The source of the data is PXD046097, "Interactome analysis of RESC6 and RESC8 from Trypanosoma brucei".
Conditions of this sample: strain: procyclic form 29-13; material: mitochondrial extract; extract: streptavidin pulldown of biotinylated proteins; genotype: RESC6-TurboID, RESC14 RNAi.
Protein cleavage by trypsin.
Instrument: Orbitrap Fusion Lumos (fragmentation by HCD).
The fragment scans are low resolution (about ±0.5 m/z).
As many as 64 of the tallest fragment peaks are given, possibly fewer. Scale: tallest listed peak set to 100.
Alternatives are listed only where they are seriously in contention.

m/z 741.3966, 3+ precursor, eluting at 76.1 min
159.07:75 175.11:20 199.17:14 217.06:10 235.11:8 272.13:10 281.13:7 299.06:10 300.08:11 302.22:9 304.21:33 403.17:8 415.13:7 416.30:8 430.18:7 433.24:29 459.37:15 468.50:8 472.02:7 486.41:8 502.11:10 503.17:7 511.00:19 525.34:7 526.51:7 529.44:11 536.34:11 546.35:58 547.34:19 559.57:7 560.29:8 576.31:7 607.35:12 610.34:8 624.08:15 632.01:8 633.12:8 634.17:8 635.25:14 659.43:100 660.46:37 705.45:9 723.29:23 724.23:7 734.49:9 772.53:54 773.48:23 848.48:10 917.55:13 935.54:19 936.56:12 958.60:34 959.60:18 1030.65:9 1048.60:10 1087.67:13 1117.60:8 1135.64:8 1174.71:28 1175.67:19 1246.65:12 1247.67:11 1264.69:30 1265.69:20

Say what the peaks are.
mz,ion
175.11,y1 +R
304.21,y2 +E
433.24,y3 +E
217.06,y3(2+)
546.35,y4 +L
659.43,y5 +I
772.53,y6 +L
958.60,y7 +W
1087.67,y8 +E
1174.71,y9 +S
302.22,b3 +MGL
536.34,b5 +PH
734.49,b7 +VV
848.48,b8 +N
935.54,b9 +S
468.50,b9(2+)
1048.60,b10 +L
1135.64,b11 +S
1264.69,b12 +E
917.55,b9-18
459.37,b9-18(2+)
1030.65,b10-18
1117.60,b11-18
559.57,b11-18(2+)
1246.65,b12-18
624.08,b12-18(2+)
607.35,a6
159.07,imm. W
547.34,y4 13C
660.46,y5 13C
773.48,y6 13C
936.56,b9 13C
959.60,y7 13C
1175.67,y9 13C
1247.67,b12-18 13C
1265.69,b12 13C

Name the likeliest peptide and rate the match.
1. MGLPHVVNSLSEWLILEER, almost certain

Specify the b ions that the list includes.
b3, b5, b7, b8, b9, b10, b11 and b12.

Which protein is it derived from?
Uncharacterized protein (Tb06.28P18.1040, Q585M2), residues 512 to 530.

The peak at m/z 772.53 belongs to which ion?
The peak at m/z 772.53 belongs to y6, i.e. the last 6 residues (LILEER), charge 1+.